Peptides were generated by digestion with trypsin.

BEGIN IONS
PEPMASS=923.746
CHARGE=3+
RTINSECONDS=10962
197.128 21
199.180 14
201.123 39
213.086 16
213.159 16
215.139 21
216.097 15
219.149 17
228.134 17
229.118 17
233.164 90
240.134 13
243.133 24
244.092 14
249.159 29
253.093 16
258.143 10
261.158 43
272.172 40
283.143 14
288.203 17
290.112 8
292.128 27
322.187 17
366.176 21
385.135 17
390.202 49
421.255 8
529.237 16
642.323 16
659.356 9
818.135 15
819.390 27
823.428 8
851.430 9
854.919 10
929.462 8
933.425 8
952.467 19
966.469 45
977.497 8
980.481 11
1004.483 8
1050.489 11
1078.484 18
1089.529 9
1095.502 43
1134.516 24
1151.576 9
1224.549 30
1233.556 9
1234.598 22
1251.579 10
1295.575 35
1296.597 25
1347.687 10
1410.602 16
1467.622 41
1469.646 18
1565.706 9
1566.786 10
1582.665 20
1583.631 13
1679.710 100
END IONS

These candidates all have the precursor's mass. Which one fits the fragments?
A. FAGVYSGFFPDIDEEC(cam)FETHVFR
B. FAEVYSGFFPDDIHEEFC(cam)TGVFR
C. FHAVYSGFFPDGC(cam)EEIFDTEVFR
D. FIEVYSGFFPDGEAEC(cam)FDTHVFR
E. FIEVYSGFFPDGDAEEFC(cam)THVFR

FIEVYSGFFPDGDAEEFC(cam)THVFR, option E.

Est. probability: 99%
Marked peaks: 201.123 -> internal EV-CO | 213.086 -> internal PD | 215.139 -> internal IE-CO | 229.118 -> internal EV | 233.164 -> a2 | 243.133 -> internal IE | 244.092 -> internal GDA | 261.158 -> b2 | 292.128 -> internal SGF | 322.187 -> y2 | 385.135 -> internal PDGD | 390.202 -> b3 | 421.255 -> y3 | 659.356 -> y5 | 819.390 -> y6 | 966.469 -> y7 | 1078.484 -> y8-NH3 | 1095.502 -> y8 | 1224.549 -> y9 | 1295.575 -> y10 | 1410.602 -> y11 | 1467.622 -> y12 | 1582.665 -> y13 | 1679.710 -> y14